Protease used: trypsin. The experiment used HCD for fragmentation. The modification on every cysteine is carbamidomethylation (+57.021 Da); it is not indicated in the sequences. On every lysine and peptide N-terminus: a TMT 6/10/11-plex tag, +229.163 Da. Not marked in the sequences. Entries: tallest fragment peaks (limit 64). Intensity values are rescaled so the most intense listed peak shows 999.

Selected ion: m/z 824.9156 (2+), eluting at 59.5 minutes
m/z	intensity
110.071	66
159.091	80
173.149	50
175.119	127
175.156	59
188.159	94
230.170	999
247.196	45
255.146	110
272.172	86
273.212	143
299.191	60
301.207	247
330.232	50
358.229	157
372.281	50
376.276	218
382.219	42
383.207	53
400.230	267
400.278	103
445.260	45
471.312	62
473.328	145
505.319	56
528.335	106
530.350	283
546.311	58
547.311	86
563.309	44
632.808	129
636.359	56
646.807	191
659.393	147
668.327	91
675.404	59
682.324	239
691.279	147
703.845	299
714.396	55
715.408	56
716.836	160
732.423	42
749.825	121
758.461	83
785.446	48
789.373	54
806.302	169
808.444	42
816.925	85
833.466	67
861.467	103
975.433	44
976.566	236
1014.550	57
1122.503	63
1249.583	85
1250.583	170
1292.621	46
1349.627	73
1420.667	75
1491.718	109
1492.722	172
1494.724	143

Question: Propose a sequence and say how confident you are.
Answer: AVQFGEWSDQPR
Estimated probability: 99%
Other possibilities: nothing close

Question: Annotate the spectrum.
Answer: 159.091 -> imm. W | 175.119 -> y1 | 230.170 -> intact tag | 255.146 -> y2-NH3 | 272.172 -> y2 | 273.212 -> a1 | 301.207 -> b1 | 372.281 -> a2 | 382.219 -> y3-H2O | 383.207 -> y3-NH3 | 400.230 -> y3 | 400.278 -> b2 | 528.335 -> b3 | 675.404 -> b4 | 732.423 -> b5 | 861.467 -> b6

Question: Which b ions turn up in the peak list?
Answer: b1, b2, b3, b4, b5 and b6.

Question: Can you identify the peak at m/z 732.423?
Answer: Ion: b5. m/z: 732.423. Corresponds to the first 5 residues (AVQFG), charge 1+.

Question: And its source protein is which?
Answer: Lysine-specific demethylase 9 (RSBN1, Q5VWQ0, Homo sapiens), residues 603 to 614 (other genes whose proteins hold it: 1).